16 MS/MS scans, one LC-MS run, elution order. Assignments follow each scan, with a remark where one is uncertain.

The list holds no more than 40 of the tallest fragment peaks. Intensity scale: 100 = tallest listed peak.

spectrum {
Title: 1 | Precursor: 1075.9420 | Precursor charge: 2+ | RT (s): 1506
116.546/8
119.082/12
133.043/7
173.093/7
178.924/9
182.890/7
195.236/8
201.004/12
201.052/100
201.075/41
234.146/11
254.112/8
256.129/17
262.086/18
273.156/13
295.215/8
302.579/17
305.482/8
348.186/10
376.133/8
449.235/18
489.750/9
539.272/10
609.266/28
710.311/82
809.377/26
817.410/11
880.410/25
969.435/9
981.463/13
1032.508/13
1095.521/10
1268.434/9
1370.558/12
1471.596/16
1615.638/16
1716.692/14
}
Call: ATTC[Carbamidomethyl]TGSTDC[Carbamidomethyl]NTAVTC[Carbamidomethyl]TNSK picked at isotope +1 (confidence 99%)
Stretches of unproven order: A1-T2, T3-C4, G6-S7, D9-C10, S19-K20
Explained peaks: imm C(cam) = 133.043, b2 = 173.093, y2 = 234.146, b3-H2O = 256.129, int(TC[Carbamidomethyl]) = 262.086, y3 = 348.186, y4 = 449.235, y5 = 609.266, y6 = 710.311, y7 = 809.377, y8 = 880.410, y9 = 981.463, y10 = 1095.521, y12 = 1370.558, y13 = 1471.596, y15 = 1615.638, y16 = 1716.692

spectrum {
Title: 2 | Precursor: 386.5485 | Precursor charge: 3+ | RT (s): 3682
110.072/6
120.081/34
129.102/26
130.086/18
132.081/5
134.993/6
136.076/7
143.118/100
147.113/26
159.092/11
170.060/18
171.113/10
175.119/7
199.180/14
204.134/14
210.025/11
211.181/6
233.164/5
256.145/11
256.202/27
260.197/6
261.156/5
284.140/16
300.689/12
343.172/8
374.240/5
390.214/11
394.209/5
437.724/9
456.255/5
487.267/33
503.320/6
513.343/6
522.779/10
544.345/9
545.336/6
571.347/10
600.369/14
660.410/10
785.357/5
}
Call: none found

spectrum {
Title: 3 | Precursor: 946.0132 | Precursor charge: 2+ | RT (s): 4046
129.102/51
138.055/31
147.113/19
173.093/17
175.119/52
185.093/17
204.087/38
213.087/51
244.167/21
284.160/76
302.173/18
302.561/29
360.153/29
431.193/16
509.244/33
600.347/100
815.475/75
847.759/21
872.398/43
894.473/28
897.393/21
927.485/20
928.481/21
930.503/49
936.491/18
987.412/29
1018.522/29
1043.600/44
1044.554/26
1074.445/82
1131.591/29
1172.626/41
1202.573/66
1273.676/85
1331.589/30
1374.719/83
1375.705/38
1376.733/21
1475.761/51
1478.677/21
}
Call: LSTLTTTELDSKPQLSR picked at isotope +1 (confidence 99%)
Protein match: WW domain-containing oxidoreductase (GEV33_002816, A0A8J6HSF1); Taxon: Tenebrio molitor; Stretches of unproven order: L1-T3, E8-L9, S11-K12, P13-S16
Explained peaks: y1 = 175.119, b3-H2O = 284.160, b3 = 302.173, y5 = 600.347, y7 = 815.475, y8 = 930.503, y10 = 1172.626, y11 = 1273.676, y12 = 1374.719, y13 = 1475.761

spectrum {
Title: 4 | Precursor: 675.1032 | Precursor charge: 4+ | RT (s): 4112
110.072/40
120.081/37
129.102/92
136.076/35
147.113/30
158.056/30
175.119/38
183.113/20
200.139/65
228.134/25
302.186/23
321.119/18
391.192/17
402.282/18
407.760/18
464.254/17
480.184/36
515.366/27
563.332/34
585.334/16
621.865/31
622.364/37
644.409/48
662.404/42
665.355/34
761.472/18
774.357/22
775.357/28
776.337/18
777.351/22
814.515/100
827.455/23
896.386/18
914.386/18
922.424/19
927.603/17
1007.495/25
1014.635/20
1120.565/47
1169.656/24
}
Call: C[Carbamidomethyl]SHSLDTIKPANNDQSIGIEIVKR picked at isotope +2 (confidence 90%)
Protein match: Heat shock protein 60 (GEV33_008105, A0A8J6LIB0); Taxon: Tenebrio molitor; Stretches of unproven order: C1-K9, P10-D14, G18-I19, V22-K23
Explained peaks: imm H = 110.072, y1 = 175.119, y3 = 402.282, y7++ = 407.760, y4 = 515.366, y10-NH3++ = 563.332, y5 = 644.409, b14++ = 777.351, y7 = 814.515, y15++ = 827.455, b8-H2O = 896.386, y8 = 927.603, y9 = 1014.635

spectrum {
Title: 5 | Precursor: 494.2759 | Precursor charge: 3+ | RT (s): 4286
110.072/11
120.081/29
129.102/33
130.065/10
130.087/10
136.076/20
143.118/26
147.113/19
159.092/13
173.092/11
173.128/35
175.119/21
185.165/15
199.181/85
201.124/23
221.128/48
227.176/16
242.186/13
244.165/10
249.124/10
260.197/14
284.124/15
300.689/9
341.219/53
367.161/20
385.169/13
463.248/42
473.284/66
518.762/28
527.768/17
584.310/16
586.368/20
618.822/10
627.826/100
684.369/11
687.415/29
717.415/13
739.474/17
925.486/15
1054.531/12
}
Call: LISLEGEH[Carbamidomethyl]SIIGR (confidence 50%); or LISLEGE[Carbamidomethyl]HSIIGR (confidence 20%)
The site of the modification is ambiguous.
Explained peaks for the first candidate: imm H = 110.072, y1 = 175.119, a2 = 199.181, b2 = 227.176, y8++ = 463.248, y9-H2O++ = 518.762, y9++ = 527.768, y10++ = 584.310, y11-H2O++ = 618.822, y11++ = 627.826, y12++ = 684.369, y8 = 925.486, y9 = 1054.531

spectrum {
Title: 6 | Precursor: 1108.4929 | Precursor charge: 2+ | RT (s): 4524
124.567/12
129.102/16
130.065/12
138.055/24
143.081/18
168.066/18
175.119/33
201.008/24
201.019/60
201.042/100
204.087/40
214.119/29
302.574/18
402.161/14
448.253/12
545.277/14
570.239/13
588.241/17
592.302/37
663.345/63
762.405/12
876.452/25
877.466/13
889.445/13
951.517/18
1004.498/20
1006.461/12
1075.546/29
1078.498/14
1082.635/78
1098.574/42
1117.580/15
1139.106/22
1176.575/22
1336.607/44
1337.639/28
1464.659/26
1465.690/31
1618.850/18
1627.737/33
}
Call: ASDAGWYQC[Carbamidomethyl]TAQNVAGSTATR picked at isotope +1 (confidence 99%)
Protein match: Ig-like domain-containing protein (GEV33_013353, A0A8J6L823); Taxon: Tenebrio molitor; Stretches of unproven order: A1-G5, G16-S17, T18-T20
Explained peaks: y1 = 175.119, b5 = 402.161, y4 = 448.253, b6-H2O = 570.239, b6 = 588.241, y6 = 592.302, y7 = 663.345, y8 = 762.405, y9 = 876.452, y10 = 1004.498, y11 = 1075.546, y12 = 1176.575, y13 = 1336.607, y14 = 1464.659, y15 = 1627.737

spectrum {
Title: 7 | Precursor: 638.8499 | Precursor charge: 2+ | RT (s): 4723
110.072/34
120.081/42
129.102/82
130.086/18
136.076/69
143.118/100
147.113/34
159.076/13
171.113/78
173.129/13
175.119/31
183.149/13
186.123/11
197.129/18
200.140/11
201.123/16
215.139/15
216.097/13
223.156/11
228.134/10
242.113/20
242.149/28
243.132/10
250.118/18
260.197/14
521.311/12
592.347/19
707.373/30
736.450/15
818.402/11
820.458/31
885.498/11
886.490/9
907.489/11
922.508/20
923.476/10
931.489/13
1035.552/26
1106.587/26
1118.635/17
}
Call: unknown

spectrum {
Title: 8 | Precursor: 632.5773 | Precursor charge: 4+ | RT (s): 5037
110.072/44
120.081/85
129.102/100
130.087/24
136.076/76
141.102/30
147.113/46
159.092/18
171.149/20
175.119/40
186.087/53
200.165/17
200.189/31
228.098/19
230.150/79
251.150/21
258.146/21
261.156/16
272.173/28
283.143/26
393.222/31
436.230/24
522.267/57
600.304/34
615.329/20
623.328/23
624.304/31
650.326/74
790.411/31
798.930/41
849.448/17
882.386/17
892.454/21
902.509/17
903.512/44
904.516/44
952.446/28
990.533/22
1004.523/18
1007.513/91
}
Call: GQLHPLKVDIC[Carbamidomethyl]KEDEIQEAFR picked at isotope +2 (confidence 90%)
Protein match: Uncharacterized protein (GEV33_007697, A0A8J6LAU3); Taxon: Tenebrio molitor; Stretches of unproven order: G1-Q2, L3-H4, P5-D14, E15-I16, A19-F20
Explained peaks: imm H = 110.072, imm F = 120.081, y1 = 175.119, b2 = 186.087, y3 = 393.222, b4 = 436.230, y4 = 522.267, y10-NH3++ = 624.304, y5 = 650.326, y7 = 892.454

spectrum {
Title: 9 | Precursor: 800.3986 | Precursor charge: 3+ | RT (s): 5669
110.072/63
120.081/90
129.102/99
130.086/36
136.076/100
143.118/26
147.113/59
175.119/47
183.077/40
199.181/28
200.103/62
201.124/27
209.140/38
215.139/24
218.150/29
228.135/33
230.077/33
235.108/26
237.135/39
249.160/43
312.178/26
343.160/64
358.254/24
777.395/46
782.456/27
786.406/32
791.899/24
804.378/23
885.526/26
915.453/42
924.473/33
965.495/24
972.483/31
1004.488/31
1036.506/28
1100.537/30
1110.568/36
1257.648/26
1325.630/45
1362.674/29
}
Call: AQQELEEAEE[Carbamidomethyl]RADLAEQAIAK (confidence 10%); or AQQELEEAE[Carbamidomethyl]ERADLAEQAIAK (confidence 10%); or AQQELEEAEERAD[Carbamidomethyl]LAEQAIAK (confidence 10%); or AQQELEEAEERADLAE[Carbamidomethyl]QAIAK (confidence 10%)
The site of the modification is ambiguous.
Explained peaks for the first candidate: y1-H2O = 129.102, y1-NH3 = 130.086, y1 = 147.113, b2-NH3 = 183.077, b2 = 200.103, y2-NH3 = 201.124, y2 = 218.150, y14-H2O++ = 777.395, y14++ = 786.406, y16++ = 915.453, y18++ = 1036.506, y19++ = 1100.537

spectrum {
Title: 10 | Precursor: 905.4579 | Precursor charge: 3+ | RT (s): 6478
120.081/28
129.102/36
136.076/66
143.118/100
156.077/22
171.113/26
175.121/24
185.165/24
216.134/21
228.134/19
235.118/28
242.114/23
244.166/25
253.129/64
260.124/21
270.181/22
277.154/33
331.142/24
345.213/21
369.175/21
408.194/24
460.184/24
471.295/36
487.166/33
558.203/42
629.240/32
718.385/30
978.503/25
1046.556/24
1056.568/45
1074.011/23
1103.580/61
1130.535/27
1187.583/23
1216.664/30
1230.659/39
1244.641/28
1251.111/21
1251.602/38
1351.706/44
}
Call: VLGALNGNGQFSVEANEAYFGFPRR picked at isotope +1 (confidence 50%); or VLGALNGN[Deamidated]GQFSVEANEAYFGFPRR (confidence 5%)
The extra dalton could be deamidation or an isotope peak.
Explained peaks for the first candidate: imm F = 120.081, imm Y = 136.076, y1 = 175.121, a2 = 185.165, b3 = 270.181, y20++ = 1130.535, y23++ = 1251.111, y23++ 13C = 1251.602

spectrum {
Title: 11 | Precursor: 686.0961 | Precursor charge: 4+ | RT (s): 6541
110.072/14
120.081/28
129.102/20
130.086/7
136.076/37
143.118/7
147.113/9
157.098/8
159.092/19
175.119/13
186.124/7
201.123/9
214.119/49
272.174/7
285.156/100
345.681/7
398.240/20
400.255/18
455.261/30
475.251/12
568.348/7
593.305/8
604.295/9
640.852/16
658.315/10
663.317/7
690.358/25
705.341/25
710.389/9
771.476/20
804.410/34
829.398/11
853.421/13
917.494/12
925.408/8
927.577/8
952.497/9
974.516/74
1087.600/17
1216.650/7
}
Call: EDLGINLHHWHWHLVYPFEAAR picked at isotope +1 (confidence 60%)
Explained peaks: imm H = 110.072, imm F = 120.081, imm Y = 136.076, imm W = 159.092, y1 = 175.119, int(GIN) = 285.156, y6++ = 345.681, int(LGIN) = 398.240, y5 = 593.305, y6 = 690.358, b13-H2O++ = 829.398, y7 = 853.421, y8 = 952.497

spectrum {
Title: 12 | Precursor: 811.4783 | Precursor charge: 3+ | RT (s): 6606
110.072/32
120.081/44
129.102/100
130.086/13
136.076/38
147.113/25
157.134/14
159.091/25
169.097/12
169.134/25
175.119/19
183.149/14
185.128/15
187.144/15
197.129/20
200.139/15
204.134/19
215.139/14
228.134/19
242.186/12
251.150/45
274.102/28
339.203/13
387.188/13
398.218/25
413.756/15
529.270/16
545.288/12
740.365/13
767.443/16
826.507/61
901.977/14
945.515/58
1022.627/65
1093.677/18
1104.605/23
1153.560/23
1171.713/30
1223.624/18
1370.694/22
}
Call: LKELIITAGGENVAPVPIEQLVK picked at isotope +1 (confidence 60%)
Explained peaks: y1-H2O = 129.102, y1-NH3 = 130.086, y1 = 147.113, b2 = 242.186, y7++ = 413.756, y7 = 826.507, y9 = 1022.627, y10 = 1093.677

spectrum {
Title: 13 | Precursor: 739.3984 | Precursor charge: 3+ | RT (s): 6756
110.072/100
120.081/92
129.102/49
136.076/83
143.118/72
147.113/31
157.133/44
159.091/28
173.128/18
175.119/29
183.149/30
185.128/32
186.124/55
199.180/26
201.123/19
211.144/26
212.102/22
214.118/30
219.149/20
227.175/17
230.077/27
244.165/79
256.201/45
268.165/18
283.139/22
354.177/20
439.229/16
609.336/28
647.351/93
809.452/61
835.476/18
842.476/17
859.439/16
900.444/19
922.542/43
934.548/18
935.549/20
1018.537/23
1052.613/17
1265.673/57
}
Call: LATVSLTHNFLEEIPANAFK picked at isotope +1 (confidence 60%)
Explained peaks: imm H = 110.072, imm F = 120.081, y1-H2O = 129.102, y1 = 147.113, a2 = 157.133, b2 = 185.128, b3-H2O = 268.165, int(PAN) = 283.139, int(PANA) = 354.177, int(SLTH) = 439.229, y6 = 647.351, y9 = 1018.537

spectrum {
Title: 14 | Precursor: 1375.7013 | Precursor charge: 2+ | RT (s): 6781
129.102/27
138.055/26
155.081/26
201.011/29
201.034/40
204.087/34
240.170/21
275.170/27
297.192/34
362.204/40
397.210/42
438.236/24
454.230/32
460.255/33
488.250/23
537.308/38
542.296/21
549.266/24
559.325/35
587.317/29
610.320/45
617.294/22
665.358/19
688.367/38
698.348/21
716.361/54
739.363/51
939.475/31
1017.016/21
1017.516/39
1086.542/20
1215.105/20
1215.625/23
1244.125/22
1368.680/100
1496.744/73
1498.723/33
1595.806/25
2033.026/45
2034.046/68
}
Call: VYGPGIEPSGPVVGAPANFTVETFSAGK picked at isotope +2 (confidence 90%)
Protein match: Calponin-homology (CH) domain-containing protein (GEV33_006062, A0A8J6HDC3); Taxon: Tenebrio molitor; Stretches of unproven order: V1-G3, P4-I6, P8-V12, G14-A15, P16-N18, T20-V21, T23-F24, A26-K28
Explained peaks: y1-H2O = 129.102, int(GP) = 155.081, y3 = 275.170, y4 = 362.204, int(PGIE) = 397.210, int(PSGPV) = 438.236, a6 = 559.325, b6 = 587.317, y6 = 610.320, a7 = 688.367, b7-H2O = 698.348, b7 = 716.361, y7 = 739.363, y9 = 939.475, y21++ = 1017.016, y21++ 13C = 1017.516, y10 = 1086.542, y25++ = 1215.105, y13 = 1368.680, y15 = 1496.744, y16 = 1595.806, y21 = 2033.026, y21 13C = 2034.046

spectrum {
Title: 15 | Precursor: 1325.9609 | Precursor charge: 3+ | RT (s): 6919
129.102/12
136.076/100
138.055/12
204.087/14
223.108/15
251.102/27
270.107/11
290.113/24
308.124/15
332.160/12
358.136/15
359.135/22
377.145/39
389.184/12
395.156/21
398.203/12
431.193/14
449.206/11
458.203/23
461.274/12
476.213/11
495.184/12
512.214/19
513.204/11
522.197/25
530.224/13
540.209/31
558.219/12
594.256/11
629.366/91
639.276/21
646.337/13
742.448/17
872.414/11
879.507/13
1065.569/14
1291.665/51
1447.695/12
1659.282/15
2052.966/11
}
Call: GSYSYVGPDGVTYTVIYVADENGFQPEGEHLPASAGVK picked at isotope +2 (confidence 50%); or GSYSYVGPDGVTYTVIYVADEN[Deamidated]GFQPEGEHLPASAGVK picked at isotope +1 (confidence 35%)
The extra dalton could be deamidation or an isotope peak.
Protein match: tryptophan--tRNA ligase (GEV33_009538, A0A8J6HFL6); Taxon: Tenebrio molitor
Explained peaks for the first candidate: y1-H2O = 129.102, imm Y = 136.076, int(SY-CO) = 223.108, int(SY) = 251.102, int(GPD) = 270.107, b3-H2O = 290.113, b3 = 308.124, b4-H2O = 377.145, b4 = 395.156, int(YVAD) = 449.206, y5 = 461.274, a5 = 530.224, b5-H2O = 540.209, b5 = 558.219, y7 = 629.366, b6-H2O = 639.276, y13++ = 646.337, y8 = 742.448, y9 = 879.507, y11 = 1065.569, y13 = 1291.665, y20 = 2052.966

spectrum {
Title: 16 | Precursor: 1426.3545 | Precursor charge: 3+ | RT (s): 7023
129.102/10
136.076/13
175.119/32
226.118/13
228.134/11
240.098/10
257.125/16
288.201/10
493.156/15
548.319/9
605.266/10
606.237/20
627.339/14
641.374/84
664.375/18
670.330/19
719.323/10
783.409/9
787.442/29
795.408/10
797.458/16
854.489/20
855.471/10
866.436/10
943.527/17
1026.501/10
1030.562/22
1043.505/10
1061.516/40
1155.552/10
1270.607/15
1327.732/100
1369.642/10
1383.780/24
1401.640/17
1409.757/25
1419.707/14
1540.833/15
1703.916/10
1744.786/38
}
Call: DFDDIIDKVPQDPPFIAYLTNLPYDVDENEISNFFR picked at isotope +2 (confidence 85%)
Protein match: Eukaryotic translation initiation factor 4B (GEV33_013931, A0A8J6H7N4); Taxon: Tenebrio molitor; Stretches of unproven order: D1-D4, D7-V9, P10-D12, P13-L22, P23-D25, V26-D27, N29-E30, S32-F35
Explained peaks: imm Y = 136.076, y1 = 175.119, b4 = 493.156, b5 = 606.237, y5 = 670.330, b6 = 719.323, y6 = 783.409, y8 = 1026.501, b9-H2O = 1043.505, b9 = 1061.516, y9 = 1155.552, y11 = 1369.642, b12 = 1401.640, precursor-H2O+++ = 1419.707, y14 = 1744.786

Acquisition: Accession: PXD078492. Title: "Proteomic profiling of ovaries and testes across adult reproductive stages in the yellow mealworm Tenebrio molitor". Taxon: Tenebrio molitor. Experimental condition: material: ovary; time: 1 days post-eclosion. Proteins were proteolysed with trypsin. Acquisition details: instrument Q Exactive HF, fragmentation HCD.